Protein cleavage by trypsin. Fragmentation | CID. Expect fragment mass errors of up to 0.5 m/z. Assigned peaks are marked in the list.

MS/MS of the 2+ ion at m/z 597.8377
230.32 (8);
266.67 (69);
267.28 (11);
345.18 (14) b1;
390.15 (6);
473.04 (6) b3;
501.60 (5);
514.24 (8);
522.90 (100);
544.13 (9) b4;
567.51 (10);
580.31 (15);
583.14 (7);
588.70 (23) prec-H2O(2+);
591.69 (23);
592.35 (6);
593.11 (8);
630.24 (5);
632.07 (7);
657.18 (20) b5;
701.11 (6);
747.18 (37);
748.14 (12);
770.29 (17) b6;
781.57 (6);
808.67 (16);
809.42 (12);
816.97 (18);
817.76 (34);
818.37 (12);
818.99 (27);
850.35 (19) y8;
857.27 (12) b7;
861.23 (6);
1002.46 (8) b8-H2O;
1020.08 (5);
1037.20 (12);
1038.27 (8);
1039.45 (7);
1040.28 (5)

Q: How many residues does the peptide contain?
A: 9 residues long.

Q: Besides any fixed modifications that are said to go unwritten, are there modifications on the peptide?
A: Yes. Modification(s): a TMT 6/10/11-plex tag on the N-terminus.

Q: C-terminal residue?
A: Arginine, i.e. R.

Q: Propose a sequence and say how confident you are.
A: (+229.16)-DGAAILSYR
Assignment confidence: confident, 99%

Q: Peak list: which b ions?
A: b1, b3, b4, b5, b6 and b7.

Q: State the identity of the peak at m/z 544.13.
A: At m/z 544.13 the ion is b4, which denotes the first 4 residues (DGAA), charge 1+.

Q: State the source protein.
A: Nuclear pore membrane glycoprotein 210 (Nup210, Q9QY81), residues 1313 to 1321.